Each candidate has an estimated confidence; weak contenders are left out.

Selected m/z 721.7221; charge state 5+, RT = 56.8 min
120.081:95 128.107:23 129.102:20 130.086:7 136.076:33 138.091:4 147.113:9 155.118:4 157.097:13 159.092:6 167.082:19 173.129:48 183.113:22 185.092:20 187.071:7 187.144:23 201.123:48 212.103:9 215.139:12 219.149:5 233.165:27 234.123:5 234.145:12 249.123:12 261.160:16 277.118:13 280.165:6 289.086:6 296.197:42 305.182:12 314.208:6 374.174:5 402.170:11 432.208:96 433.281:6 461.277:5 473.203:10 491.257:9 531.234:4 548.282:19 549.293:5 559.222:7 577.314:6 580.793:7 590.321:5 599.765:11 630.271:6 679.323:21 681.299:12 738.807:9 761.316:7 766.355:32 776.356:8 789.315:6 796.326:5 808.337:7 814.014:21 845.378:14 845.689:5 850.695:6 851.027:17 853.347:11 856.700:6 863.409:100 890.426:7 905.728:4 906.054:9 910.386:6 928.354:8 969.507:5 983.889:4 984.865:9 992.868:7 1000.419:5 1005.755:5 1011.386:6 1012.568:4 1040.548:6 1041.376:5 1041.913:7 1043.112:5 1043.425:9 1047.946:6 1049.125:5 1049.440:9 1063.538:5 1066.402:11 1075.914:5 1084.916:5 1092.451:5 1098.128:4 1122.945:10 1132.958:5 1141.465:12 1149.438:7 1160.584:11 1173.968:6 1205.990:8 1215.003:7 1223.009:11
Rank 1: VTLFEGENFQGC(+57.02)KFELNDDYPSLPSMGWASK with a potassium ion in place of a proton (+37.956 Da); the site is not settled (prob. 90%)
Protein: Beta-crystallin A2 (CRYBA2, P26444) | Species: Bos taurus | Neutral mass: 3603.574 Da
Peak annotations: 147.113 = y1; 234.145 = y2; 305.182 = y3; 491.257 = y4; 548.282 = y5; 679.323 = y6; 766.355 = y7; 863.409 = y8; 432.208 = y8²⁺; 1063.538 = y10; 1160.584 = y11; 580.793 = y11²⁺; 738.807 = y13²⁺; 796.326 = y14²⁺; 853.347 = y15²⁺; 1047.946 = y18²⁺; 814.014 = y21³⁺; 856.700 = y22³⁺; 905.728 = y23³⁺; 1005.755 = y26³⁺; 201.123 = b2; 314.208 = b3; 461.277 = b4; 590.321 = b5; 890.426 = b8; 1141.465 = b19²⁺; 1223.009 = b20²⁺; 129.102 = y1-H2O; 130.086 = y1-NH3; 183.113 = b2-H2O; 296.197 = b3-H2O; 1132.958 = b19-NH3²⁺; 173.129 = a2; 433.281 = a4; 157.097 = PS-CO internal; 167.082 = PS-H2O internal; 185.092 = PS internal; 187.071 = EG internal; 187.144 = TL-CO internal; 215.139 = TL internal; 233.165 = LF-CO internal; 249.123 = FE-CO internal; 261.160 = LF internal; 277.118 = FE internal; 630.271 = PSMGWA internal; 120.081 = imm F; 136.076 = imm Y; 159.092 = imm W

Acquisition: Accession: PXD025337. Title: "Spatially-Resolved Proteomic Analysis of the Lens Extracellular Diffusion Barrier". In terms of species, the sample is from Bos taurus. Recorded for this sample: material: lens cortex (laser capture microdissected). The enzyme used for digestion was trypsin. The measurements used Q Exactive Plus as the mass spectrometer and HCD for fragmentation.